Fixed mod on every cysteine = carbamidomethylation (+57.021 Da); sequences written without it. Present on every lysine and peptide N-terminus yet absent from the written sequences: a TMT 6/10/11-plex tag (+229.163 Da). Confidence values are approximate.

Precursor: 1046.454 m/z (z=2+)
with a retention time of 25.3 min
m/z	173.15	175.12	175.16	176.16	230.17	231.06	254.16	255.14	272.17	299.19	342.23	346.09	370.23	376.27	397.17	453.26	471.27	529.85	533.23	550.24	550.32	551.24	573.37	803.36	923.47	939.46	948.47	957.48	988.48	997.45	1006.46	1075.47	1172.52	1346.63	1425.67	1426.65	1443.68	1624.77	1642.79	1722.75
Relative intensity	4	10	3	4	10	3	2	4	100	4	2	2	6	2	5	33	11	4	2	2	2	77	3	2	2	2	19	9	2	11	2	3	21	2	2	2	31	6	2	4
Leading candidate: S[Phospho]AT[Phospho]PPPSYVTNSNDPR
Confidence in the match: 90%
Formula: C80[13C]4H133N22[15N]O35P2
Calculated mass: 2090.8914 Da
Matched intensity: 64%
Backbone bonds with an ion: 6 of 15
Fragment ions: y1 (175.12) | whole tag (230.17) | y2-18 (254.16) | y2-17 (255.14) | y2 (272.17) | b2-98 (370.23) | b1 (397.17) | b3-98 (551.24) | y7 (803.36) | parent-98^2+ (997.45) | y12 (1346.63) | y13-18 (1425.67) | y13-17 (1426.65) | y13 (1443.68) | b14-98 (1722.75)

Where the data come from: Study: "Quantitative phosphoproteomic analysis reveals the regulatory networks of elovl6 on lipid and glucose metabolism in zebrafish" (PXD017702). The sample was prepared from Danio rerio. Sample details: material: liver; extract: IMAC phosphopeptide enrichment; tmt mix: wild type and elovl6 knockout livers. Digestion protease: trypsin. Which instrument and fragmentation? Q Exactive Plus and HCD.